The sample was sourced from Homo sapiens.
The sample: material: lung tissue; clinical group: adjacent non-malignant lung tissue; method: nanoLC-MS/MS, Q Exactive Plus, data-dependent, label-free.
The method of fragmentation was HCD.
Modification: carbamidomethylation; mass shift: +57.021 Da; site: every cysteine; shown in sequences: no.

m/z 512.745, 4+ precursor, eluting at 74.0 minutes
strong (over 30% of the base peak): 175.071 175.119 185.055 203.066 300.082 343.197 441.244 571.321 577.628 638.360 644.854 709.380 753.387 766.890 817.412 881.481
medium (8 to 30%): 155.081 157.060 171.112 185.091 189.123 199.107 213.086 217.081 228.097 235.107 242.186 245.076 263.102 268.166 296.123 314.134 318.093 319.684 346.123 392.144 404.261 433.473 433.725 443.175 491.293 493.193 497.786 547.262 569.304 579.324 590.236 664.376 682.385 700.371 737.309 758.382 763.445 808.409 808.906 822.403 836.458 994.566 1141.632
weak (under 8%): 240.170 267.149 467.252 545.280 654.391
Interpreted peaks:
y1+	175.119
y3+	404.261
y4+	491.293
y5+	638.360
y5++	319.684
y6+	753.387
y7+	881.481
y7++	441.244
y8+	994.566
y8++	497.786
y9+	1141.632
y9++	571.321
y10++	644.854
y11++	709.380
y12++	766.890
y13++	817.412
y13+++	545.280
y14+++	577.628
y14++++	433.473
b2+	203.066
b3+	318.093
y11-H2O++	700.371
y12-NH3++	758.382
y13-H2O++	808.409
y13-NH3++	808.906
b2-H2O+	185.055
b3-H2O+	300.082
a2+	175.071
PT-CO internal	171.112
DP-CO internal	185.091
PT internal	199.107
DP internal	213.086
TD internal	217.081
FS internal	235.107
LK internal	242.186
DE internal	245.076
DF internal	263.102
DPT-H2O internal	296.123
DPT internal	314.134
TDE internal	346.123
DEF internal	392.144
PTDE internal	443.175
TDEF internal	493.193
PTDEFF internal	737.309
y14++++ isotope	433.725
Shortlist: {"N[Deamidated]SDPTDEFFLKDFSTKR": "99%"}
PTMs: deamidation on N1; Elemental formula: C91H134N22O32; Theoretical neutral mass: 2046.9535 Da; Organism: Homo sapiens; Residues whose order the peaks leave open: N1-S2, T15-K16